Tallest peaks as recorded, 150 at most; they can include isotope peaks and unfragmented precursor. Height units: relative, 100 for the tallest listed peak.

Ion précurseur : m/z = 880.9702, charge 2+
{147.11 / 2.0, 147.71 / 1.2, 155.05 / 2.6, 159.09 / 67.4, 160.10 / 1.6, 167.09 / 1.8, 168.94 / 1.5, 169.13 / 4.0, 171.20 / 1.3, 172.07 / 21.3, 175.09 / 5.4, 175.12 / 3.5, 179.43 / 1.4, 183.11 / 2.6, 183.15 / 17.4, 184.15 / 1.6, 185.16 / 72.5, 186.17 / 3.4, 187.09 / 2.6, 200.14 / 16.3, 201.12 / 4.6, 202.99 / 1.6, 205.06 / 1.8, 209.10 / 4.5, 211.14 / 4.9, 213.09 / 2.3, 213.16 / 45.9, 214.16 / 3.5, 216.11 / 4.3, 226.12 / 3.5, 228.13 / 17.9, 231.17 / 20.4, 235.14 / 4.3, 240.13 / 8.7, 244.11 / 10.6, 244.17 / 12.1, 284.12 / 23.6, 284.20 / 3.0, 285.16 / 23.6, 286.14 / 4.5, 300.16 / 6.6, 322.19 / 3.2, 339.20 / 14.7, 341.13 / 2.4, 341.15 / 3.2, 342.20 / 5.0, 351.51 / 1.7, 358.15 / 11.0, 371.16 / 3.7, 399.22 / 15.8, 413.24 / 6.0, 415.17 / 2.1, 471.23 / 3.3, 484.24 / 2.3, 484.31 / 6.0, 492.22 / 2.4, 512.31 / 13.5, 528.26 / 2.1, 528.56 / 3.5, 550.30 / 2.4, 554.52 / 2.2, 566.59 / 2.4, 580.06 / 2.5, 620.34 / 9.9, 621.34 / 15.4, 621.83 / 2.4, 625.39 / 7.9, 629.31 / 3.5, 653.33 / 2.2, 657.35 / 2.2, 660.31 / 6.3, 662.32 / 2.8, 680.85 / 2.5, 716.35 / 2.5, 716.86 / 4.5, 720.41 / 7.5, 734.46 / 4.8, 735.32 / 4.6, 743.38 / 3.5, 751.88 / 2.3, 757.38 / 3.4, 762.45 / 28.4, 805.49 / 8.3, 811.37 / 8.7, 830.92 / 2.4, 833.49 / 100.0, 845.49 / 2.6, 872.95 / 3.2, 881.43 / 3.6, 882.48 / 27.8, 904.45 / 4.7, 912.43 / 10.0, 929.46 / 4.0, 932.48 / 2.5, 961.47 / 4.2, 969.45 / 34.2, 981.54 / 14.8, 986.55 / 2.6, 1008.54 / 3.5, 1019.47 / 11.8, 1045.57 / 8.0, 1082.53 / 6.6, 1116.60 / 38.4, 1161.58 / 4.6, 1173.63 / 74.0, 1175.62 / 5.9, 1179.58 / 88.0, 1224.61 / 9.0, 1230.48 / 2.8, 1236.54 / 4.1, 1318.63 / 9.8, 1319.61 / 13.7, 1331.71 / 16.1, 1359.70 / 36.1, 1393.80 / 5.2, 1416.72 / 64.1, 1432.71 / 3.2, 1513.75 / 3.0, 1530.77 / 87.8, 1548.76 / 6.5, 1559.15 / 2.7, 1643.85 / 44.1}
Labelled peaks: [(231.17, "y2+ +LV"), (213.16, "b2+ +LV"), (342.20, "b3+ +E"), (399.22, "b4+ +G"), (512.31, "b5+ +I"), (625.39, "b6+ +L"), (762.45, "b7+ +H"), (833.49, "b8+ +A"), (1045.57, "b10+ +PD"), (1116.60, "b11+ +A"), (1173.63, "b12+ +G"), (1359.70, "b13+ +W"), (1416.72, "b14+ +G"), (1530.77, "b15+ +N"), (1643.85, "b16+ +L"), (1513.75, "b15-NH3+"), (757.38, "b15-NH3++"), (185.16, "a2+"), (484.31, "a5+"), (734.46, "a7+"), (805.49, "a8+"), (1331.71, "a13+"), (172.07, "internal-GN"), (200.14, "internal-NL-CO"), (209.10, "internal-HA"), (213.09, "internal-PD"), (216.11, "internal-GW-CO"), (228.13, "internal-NL"), (244.11, "internal-GW"), (284.12, "internal-APD"), (284.20, "internal-GIL"), (285.16, "internal-GNL"), (286.14, "internal-VEG"), (300.16, "internal-EGI"), (322.19, "internal-LHA"), (341.15, "internal-PDAG"), (358.15, "internal-WGN"), (413.24, "internal-EGIL"), (415.17, "internal-GWGN"), (471.23, "internal-WGNL"), (159.09, "Imm-W"), (160.10, "Imm-W isotope"), (186.17, "a2+ isotope"), (214.16, "b2+ isotope")]
Proposed peptides:
1. LVEGILHAPDAGWGNLV | very high, 99%
Modified residues: none; Molecular formula: C81H125N21O23; Theoretical neutral mass: 1759.9257 Da; Mass error: +0.1 ppm; Intensity explained: 65%; Protein match: TAR DNA-binding protein 43 (Tardbp, Q921F2); Position in protein: 56-72; Precursor neutral mass: 1759.926 Da; Termini: one end was not made by the enzyme; Residues the ladder does not order: L1-V2, P9-D10

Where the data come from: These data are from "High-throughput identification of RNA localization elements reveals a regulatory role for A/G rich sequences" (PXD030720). The sample derives from Mus musculus. Sample details: material: RNA pull-down eluate from differentiated neuronal cell lysate; extract: desthiobiotinylated RNA affinity purification. Proteins were proteolysed with trypsin. The mass spectrometer used for acquisition was Q Exactive HF. Peaks come from MaxQuant's processed lists, in which most multiply charged fragments are given as 1+.